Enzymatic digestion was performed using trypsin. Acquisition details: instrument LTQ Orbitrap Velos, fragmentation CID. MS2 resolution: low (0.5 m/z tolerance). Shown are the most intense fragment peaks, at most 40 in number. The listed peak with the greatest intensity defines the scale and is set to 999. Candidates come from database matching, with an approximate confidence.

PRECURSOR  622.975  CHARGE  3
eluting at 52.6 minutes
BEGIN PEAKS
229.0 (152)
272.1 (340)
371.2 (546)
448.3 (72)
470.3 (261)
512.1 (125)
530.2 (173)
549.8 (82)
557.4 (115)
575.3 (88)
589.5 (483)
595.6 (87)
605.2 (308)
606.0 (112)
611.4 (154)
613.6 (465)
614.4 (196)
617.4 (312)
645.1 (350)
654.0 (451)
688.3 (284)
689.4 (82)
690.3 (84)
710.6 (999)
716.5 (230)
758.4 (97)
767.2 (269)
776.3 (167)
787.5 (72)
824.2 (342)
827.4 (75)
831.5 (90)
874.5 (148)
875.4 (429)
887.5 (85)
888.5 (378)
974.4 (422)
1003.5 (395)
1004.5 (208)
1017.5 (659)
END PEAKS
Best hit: GYNLLEPNIYNYHTR
Confidence: highly likely, 90%
Modified residues: none
Elemental formula: C85H123N23O25
Monoisotopic mass: 1865.9060 Da
Explained intensity: 30%
Backbone bonds with an ion: 5 of 14
Observed mass: 1865.903 Da
Order not shown by the fragments: G1-Y2, E6-P7, N8-R15
Assigned peaks: 448.3 is b4 | 549.8 is y13+++ | 589.5 is b10++ or y9++ | 617.4 is precursor-H2O+++ | 654.0 is y10++ | 690.3 is y5 or b6 | 710.6 is y11++ | 767.2 is y12++ | 787.5 is b7 | 824.2 is y13++